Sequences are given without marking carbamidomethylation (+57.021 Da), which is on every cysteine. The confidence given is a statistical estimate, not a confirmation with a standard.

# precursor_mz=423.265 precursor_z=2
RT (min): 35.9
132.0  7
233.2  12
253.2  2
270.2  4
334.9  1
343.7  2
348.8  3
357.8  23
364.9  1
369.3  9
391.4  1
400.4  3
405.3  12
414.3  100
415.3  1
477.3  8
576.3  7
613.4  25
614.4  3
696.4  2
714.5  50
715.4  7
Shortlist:
1. LRVPFTL: 98%
Modified residues: none; Monoisotopic mass: 844.5171 Da; Matched intensity: 89%; Precursor neutral mass: 844.515 Da; Order not shown by the fragments: L1-R2, P4-F5
Peak annotations:
- y1, 132.0
- y2, 233.2
- b2-17, 253.2
- b2, 270.2
- b6(2+) or y6-18(2+), 357.8
- b3, 369.3
- prec-18(2+), 414.3
- y4, 477.3
- y5, 576.3
- b5, 613.4
- b5 13C, 614.4
- b6-18, 696.4
- b6, 714.5

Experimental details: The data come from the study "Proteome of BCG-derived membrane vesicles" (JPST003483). In terms of species, the sample is from Mycobacterium tuberculosis variant bovis BCG. Protein cleavage by trypsin. Measured on LTQ Orbitrap Velos Pro. MS2 resolution: low (0.5 m/z tolerance).